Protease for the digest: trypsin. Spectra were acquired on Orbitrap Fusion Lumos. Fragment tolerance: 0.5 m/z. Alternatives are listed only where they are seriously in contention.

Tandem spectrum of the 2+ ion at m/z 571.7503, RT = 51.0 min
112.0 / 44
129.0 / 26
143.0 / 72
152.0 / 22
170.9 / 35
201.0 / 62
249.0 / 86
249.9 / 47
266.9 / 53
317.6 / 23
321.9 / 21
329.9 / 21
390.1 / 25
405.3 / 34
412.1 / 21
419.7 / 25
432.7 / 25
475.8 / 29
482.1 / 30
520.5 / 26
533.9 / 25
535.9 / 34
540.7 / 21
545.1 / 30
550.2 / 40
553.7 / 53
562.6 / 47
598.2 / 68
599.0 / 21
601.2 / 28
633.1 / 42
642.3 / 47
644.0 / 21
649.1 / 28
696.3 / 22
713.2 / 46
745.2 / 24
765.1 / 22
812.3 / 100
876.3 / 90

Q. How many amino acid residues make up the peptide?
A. Length: 8 residues.

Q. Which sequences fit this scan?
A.
  EHYDLYM[+15.9949]R	0.99

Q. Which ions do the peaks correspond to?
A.
876.3 y6
249.0 b2-H2O
598.2 y4
266.9 b2
562.6 precursor-H2O++
713.2 y5
545.1 b4
696.3 y5-NH3
321.9 y2
412.1 b3-H2O

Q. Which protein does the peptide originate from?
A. Protein GrpE (grpE, Q0KCJ3), residues 51 to 58.

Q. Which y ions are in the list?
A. y2, y4, y5 and y6.

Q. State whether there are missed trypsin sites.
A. Count: 0.